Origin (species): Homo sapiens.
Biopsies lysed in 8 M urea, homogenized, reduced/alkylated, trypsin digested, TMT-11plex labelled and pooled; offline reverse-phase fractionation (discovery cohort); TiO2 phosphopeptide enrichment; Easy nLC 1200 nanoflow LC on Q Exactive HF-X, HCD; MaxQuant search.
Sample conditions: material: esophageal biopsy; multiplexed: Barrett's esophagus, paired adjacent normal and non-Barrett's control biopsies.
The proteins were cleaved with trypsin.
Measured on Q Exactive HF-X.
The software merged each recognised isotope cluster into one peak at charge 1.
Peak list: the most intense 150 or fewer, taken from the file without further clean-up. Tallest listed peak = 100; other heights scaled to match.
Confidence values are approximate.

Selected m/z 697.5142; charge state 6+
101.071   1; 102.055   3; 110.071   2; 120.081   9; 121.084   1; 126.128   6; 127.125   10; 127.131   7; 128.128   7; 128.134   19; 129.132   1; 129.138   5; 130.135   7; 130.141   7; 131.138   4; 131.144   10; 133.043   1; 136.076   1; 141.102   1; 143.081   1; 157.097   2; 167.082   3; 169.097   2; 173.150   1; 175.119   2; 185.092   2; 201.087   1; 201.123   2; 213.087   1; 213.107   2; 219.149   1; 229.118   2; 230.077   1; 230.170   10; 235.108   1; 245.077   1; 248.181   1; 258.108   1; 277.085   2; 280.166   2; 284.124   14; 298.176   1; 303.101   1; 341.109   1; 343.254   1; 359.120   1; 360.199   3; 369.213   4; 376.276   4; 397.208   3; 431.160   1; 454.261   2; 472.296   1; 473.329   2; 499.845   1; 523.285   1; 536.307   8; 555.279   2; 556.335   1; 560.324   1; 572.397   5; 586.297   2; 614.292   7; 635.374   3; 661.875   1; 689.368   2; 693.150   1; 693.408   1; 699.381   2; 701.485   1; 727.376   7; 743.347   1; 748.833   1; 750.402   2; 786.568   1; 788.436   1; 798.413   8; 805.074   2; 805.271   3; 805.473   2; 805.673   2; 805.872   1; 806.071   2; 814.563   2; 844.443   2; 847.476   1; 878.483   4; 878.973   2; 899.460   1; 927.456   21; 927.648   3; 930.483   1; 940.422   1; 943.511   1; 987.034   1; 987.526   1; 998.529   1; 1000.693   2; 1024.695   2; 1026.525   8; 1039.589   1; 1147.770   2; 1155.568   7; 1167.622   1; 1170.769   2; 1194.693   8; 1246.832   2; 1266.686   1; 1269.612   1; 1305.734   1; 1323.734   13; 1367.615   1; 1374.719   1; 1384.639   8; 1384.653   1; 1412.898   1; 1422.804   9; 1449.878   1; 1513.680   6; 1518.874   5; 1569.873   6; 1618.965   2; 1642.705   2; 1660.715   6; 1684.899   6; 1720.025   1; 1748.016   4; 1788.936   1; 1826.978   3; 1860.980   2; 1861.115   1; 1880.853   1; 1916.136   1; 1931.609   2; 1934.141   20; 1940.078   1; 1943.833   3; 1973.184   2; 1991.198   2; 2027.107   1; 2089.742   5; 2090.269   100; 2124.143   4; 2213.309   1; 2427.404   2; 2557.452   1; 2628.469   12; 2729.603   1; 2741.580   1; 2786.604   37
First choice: [+229.1629]-SHC[+57.0215]IAEVENDEM[+15.9949]PADLPSLAADFVESK[+229.1629]DVC[+57.0215]K[+229.1629]
Certainty: 99%
PTMs: a TMT 6/10/11-plex tag on the N-terminus, carbamidomethylation on C3, oxidation on M12, a TMT 6/10/11-plex tag on K27, carbamidomethylation on C30 and a TMT 6/10/11-plex tag on K31 | Molecular formula: C170[13C]12H290N41[15N]3O61S3 | Calculated mass: 4179.0419 Da | Mass error: -0.1 ppm | Cleavages seen: 24 of 30 | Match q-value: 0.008 | Protein's organism: Homo sapiens | Neutral mass: 4179.042 Da
Peak labels:
102.06 Imm-E
110.07 Imm-H
120.08 Imm-F
121.08 Imm-F M+1
126.13 reporter
127.13 reporter
127.13 reporter
128.13 reporter
128.13 reporter
129.13 reporter
129.14 reporter
130.14 reporter
130.14 reporter
131.14 reporter
131.14 reporter
133.04 Imm-C(cam)
230.17 whole tag
258.11 internal AAD
280.17 internal LPS-H2O
284.12 internal PAD
298.18 internal LPS
341.11 internal END-H2O
359.12 internal END
369.21 internal PSLA
376.28 y(1)
397.21 internal PADL
431.16 internal M[+15.9949]PAD
454.26 b(2)
536.31 y(2)
555.28 internal PSLAAD
560.32 internal SK[+229.1629]D
586.30 a(3)
614.29 b(3)
635.37 y(3)
689.37 internal ESK[+229.1629]D
699.38 a(4)
727.38 b(4)
748.83 b(11)-NH3++
750.40 y(4)
798.41 b(5)
899.46 a(6)
927.46 b(6)
998.53 a(7)
1026.53 b(7)
1155.57 b(8)
1167.62 y(17)-H2O++
1194.69 y(6)
1269.61 b(9)
1305.73 y(7)-H2O
1323.73 y(7)
1367.62 b(10)-NH3
1384.64 b(10)
1422.80 y(8)
1513.68 b(11)
1569.87 y(9)
1642.71 b(12)-H2O
1660.72 b(12)
1684.90 y(10)
1826.98 y(12)
1943.83 b(15)
2027.11 y(14)
2124.14 y(15)